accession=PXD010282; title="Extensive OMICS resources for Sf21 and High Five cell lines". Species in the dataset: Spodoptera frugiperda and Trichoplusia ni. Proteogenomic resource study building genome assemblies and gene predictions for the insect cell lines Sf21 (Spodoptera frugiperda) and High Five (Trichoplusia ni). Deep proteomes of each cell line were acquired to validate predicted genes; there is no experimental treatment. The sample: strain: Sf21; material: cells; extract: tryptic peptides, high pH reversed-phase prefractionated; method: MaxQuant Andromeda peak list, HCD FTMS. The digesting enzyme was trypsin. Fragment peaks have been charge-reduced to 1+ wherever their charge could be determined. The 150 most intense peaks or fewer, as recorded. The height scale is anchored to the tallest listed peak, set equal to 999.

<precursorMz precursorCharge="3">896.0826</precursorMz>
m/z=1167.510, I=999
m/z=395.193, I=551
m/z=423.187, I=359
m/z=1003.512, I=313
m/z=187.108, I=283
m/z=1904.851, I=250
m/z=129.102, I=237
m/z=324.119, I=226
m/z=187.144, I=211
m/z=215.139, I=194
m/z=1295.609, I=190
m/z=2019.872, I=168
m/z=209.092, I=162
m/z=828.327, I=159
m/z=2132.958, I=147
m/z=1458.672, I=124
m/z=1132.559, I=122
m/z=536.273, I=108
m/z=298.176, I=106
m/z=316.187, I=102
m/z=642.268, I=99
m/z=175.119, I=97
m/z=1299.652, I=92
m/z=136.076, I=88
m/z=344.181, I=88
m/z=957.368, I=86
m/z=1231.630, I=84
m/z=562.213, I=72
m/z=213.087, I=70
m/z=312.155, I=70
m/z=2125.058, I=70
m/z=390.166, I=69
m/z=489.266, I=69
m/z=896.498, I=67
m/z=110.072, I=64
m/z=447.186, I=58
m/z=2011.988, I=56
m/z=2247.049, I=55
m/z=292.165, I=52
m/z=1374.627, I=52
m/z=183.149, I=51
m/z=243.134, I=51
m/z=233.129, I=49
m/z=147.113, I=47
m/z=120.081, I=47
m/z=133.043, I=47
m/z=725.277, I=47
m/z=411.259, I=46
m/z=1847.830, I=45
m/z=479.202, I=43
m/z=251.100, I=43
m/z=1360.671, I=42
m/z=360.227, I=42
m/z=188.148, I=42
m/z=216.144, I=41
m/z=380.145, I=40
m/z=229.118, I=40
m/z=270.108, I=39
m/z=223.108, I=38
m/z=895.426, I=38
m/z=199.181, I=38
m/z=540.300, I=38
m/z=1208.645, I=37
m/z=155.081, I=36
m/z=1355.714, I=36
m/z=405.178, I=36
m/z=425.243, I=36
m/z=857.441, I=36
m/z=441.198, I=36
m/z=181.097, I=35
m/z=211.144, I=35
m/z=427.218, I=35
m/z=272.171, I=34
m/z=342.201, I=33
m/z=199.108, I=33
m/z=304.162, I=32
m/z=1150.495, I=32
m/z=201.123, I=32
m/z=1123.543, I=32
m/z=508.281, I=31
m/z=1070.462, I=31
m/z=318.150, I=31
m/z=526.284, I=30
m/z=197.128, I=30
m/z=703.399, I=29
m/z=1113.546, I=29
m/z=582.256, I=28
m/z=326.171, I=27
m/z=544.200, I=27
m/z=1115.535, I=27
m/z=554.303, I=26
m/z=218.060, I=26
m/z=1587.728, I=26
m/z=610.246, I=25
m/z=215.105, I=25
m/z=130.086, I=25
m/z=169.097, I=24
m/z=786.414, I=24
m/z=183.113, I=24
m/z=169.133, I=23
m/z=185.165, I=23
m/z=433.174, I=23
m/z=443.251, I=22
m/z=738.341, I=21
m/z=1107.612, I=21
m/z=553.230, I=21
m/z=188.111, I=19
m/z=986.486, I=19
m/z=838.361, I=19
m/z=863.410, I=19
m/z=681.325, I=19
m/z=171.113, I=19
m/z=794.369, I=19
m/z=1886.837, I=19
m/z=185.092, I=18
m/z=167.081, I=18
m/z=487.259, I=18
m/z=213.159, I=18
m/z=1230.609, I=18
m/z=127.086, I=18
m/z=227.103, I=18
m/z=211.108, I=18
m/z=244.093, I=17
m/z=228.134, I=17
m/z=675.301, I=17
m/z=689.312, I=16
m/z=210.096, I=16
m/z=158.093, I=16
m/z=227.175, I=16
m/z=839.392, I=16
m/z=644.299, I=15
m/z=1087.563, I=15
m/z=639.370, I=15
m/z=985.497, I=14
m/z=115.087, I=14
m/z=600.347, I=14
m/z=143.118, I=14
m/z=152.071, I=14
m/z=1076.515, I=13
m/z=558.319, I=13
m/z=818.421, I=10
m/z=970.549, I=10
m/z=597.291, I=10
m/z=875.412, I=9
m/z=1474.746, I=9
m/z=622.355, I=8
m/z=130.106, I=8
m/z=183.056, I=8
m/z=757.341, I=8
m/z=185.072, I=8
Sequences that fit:
- EPDVLIDGPYEYKPIEGEYGSC[+57.0215]R 0.99
Precursor error: -0.3 ppm; Matched intensity: 55%; Backbone bonds with an ion: 16 of 22; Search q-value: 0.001; Precursor neutral mass: 2685.226 Da
Labelled peaks:
  127.086 internal GP-CO
  133.043 immonium C(cam)
  136.076 immonium Y
  155.081 internal GP
  158.093 y1-NH3
  175.119 y1
  183.149 internal PI-CO
  185.092 internal PD-CO
  185.165 internal VL-CO
  187.108 internal DV-CO
  188.111 internal DV-CO M+1
  199.108 a2
  199.181 internal LI-CO
  201.123 internal ID-CO
  209.092 b2-H2O
  210.096 b2-H2O M+1
  211.144 internal PI
  213.087 internal PD
  213.159 internal VL
  215.105 internal DV
  215.139 internal IE-CO
  216.144 internal IE-CO M+1
  227.103 b2
  227.175 internal LI
  229.118 internal ID
  243.134 internal IE
  270.108 internal DGP
  292.165 internal YK
  312.155 internal PDV
  324.119 b3-H2O
  342.201 internal LID
  390.166 internal PYE
  423.187 b4-H2O
  425.243 internal PDVL
  433.174 internal DGPY
  441.198 b4
  447.186 internal GPYE
  479.202 y4
  536.273 b5-H2O
  553.230 internal PYEY
  642.268 y5
  681.325 internal PYEYK
  689.312 internal PIEGEY
  794.369 y13++
  828.327 y7
  957.368 y8
  1070.462 y9
  1150.495 y10-NH3
  1167.510 y10
  1295.609 y11
  1458.672 y12
  1587.728 y13
  1847.830 y15
  1886.837 y16-H2O
  1904.851 y16
  2019.872 y17
  2132.958 y18
  2247.049 b20-H2O